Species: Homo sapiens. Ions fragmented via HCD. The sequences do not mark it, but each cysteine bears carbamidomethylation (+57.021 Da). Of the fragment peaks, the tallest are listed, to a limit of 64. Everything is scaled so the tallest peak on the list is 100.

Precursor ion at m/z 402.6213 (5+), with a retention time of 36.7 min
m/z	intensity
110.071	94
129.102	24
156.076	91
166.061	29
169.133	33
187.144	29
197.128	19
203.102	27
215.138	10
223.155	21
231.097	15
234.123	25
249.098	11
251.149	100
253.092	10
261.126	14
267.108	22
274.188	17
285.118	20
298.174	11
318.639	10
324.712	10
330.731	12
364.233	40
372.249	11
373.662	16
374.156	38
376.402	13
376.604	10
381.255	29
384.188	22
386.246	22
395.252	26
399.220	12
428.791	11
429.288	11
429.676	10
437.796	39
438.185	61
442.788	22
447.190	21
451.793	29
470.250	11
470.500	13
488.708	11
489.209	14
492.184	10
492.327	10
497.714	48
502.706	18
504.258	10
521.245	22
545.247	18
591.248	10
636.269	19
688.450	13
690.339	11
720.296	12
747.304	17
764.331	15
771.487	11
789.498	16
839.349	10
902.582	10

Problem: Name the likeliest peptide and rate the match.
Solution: IHLKPVTLLTEQDHVEH
P(correct): 99%

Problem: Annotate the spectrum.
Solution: 110.071 imm(H), 156.076 y1+, 169.133 int(PV-CO), 187.144 int(TL-CO), 197.128 int(PV), 203.102 int(TE-CO), 215.138 int(TL), 223.155 a2+, 231.097 int(TE), 251.149 b2+, 253.092 int(DH), 261.126 y4++, 267.108 y2-H2O+, 285.118 y2+, 298.174 int(PVT), 318.639 y5++, 364.233 b3+, 373.662 y6-H2O++, 374.156 y6-NH3++, 384.188 y3+, 386.246 b7-H2O++, 395.252 b7++, 399.220 parent-NH3^5, 438.185 y7-H2O++, 442.788 b8-H2O++, 447.190 y7++, 451.793 b8++, 488.708 y8-H2O++, 492.327 b4+, 497.714 y8++, 521.245 y4+, 545.247 y9-H2O++, 636.269 y5+, 688.450 b6+, 747.304 y6-NH3+, 764.331 y6+, 771.487 b7-H2O+, 789.498 b7+, 902.582 b8+

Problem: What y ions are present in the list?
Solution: y1, y2, y3, y4, y5, y6, y7 and y8.

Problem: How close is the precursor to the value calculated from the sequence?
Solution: m/z calculated: 402.6221. Resulting error: -2.0 ppm.